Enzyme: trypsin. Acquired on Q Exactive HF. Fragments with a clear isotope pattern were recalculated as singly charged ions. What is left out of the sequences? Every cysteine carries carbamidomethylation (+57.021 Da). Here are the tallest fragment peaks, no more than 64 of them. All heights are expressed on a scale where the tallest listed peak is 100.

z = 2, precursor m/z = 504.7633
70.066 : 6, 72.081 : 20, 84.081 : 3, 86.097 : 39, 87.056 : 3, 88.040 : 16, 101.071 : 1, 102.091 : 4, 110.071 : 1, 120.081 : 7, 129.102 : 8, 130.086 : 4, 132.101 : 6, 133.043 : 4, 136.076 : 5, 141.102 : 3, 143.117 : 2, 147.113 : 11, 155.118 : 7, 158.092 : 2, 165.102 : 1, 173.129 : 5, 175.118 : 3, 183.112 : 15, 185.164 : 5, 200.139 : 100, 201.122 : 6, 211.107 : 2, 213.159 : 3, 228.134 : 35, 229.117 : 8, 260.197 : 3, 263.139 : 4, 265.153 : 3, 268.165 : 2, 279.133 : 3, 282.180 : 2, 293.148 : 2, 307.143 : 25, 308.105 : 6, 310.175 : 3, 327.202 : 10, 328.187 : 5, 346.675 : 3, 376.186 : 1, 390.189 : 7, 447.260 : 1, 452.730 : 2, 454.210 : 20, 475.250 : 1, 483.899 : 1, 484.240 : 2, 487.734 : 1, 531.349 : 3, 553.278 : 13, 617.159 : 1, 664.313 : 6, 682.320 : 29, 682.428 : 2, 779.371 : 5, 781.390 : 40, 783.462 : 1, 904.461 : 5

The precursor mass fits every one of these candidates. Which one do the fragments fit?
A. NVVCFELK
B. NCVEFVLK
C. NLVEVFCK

(C)
b and y ions matched to peaks: 2 for A, 2 for B and 8 for C.

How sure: 0.99
Explained peaks: immonium V 72.081, immonium K-NH3 84.081, immonium L/I 86.097, a1 87.056, immonium F 120.081, y1-H2O 129.102, y1-NH3 130.086, immonium C(cam) 133.043, y1 147.113, int. LV-CO 185.164, a2 200.139, int. VE-CO 201.122, b2-NH3 211.107, int. LV 213.159, b2 228.134, int. VE 229.117, y2 307.143, int. FC 308.105, b3-NH3 310.175, b3 327.202, int. VEV 328.187, int. EVF 376.186, y3 454.210, int. VEVF 475.250, y4 553.278, y5-H2O 664.313, y5 682.320, y6 781.390